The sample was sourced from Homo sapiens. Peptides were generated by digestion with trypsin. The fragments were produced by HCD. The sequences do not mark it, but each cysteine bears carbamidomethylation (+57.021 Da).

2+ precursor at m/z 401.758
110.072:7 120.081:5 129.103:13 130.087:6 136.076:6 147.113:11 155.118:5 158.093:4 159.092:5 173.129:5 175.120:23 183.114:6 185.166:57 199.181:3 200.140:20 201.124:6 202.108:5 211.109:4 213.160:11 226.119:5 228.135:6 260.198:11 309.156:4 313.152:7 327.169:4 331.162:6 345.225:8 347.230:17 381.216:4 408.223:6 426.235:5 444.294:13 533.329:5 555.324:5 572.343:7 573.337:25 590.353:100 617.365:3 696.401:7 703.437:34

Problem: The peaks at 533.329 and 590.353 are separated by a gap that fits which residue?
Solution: The two peaks differ by 57.024; this matches glycine (G), residue mass 57.021.

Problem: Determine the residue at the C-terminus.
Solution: Residue: lysine (K).

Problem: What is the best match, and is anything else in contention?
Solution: VLGSVSLK (confidence 99%)

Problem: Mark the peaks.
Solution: y1 147.113 | y2 260.198 | y3 347.230 | y5 533.329 | y6 590.353 | y7 703.437 | b2 213.160 | y1-H2O 129.103 | y1-NH3 130.087 | y6-H2O 572.343 | a2 185.166 | int. SL-CO 173.129 | int. SL-H2O 183.114 | int. SL 201.124 | int. GSVS 331.162

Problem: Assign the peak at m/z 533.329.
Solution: The annotation at m/z 533.329 is y5, which stands for the last 5 residues (SVSLK), charge 1+.

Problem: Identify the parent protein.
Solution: Peroxisomal biogenesis factor 3 (PEX3, P56589), residues 190 to 197.